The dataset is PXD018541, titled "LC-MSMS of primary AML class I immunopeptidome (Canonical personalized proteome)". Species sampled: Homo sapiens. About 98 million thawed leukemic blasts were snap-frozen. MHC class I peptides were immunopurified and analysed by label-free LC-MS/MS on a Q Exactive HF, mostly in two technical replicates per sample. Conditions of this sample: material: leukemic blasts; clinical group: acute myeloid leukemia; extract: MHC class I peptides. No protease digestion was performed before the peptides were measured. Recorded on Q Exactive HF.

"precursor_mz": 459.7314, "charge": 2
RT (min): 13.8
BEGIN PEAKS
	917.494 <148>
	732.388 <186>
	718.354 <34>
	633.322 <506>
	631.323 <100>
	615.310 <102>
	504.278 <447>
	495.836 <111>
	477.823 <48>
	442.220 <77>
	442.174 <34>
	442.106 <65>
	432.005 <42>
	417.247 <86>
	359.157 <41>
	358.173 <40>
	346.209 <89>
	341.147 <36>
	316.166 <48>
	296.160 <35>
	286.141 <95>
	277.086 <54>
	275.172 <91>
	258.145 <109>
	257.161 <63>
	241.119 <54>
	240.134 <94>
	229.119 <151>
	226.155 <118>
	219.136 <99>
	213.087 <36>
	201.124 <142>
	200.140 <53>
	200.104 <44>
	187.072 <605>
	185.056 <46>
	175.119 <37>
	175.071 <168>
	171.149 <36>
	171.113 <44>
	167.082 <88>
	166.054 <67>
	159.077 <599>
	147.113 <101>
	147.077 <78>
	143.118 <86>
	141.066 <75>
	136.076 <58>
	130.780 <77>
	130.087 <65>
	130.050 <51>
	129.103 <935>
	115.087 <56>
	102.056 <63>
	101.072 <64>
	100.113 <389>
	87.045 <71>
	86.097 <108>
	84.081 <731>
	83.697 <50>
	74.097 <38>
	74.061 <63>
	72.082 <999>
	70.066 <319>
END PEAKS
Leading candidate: DAVESAAQK, confident
Mods: none; Formula: C37H63N11O16; Calculated monoisotopic mass: 917.4454 Da; Precursor mass error: +3.1 ppm; Share of listed intensity explained: 67%; Source protein: Probable RNA polymerase II nuclear localization protein SLC7A6OS (SLC7A6OS, Q96CW6); Position in protein: 33-41; Precursor neutral mass: 917.448 Da; Stretches of unproven order: D1-A2
Annotation:
immonium V: 72.082
immonium K-NH3: 84.081
immonium Q: 101.072
immonium E: 102.056
y1-H2O: 129.103
y1-NH3: 130.087
int AV-CO: 143.118
y1: 147.113
a2: 159.077
int AV: 171.113
b2: 187.072
int AQ: 200.104
int VE-CO: 201.124
int VE: 229.119
y2-H2O: 257.161
a3: 258.145
y2: 275.172
b3: 286.141
y3: 346.209
int SAAQ: 358.173
int ESAA: 359.157
y4: 417.247
y5: 504.278
y6-H2O: 615.310
y6: 633.322
y7: 732.388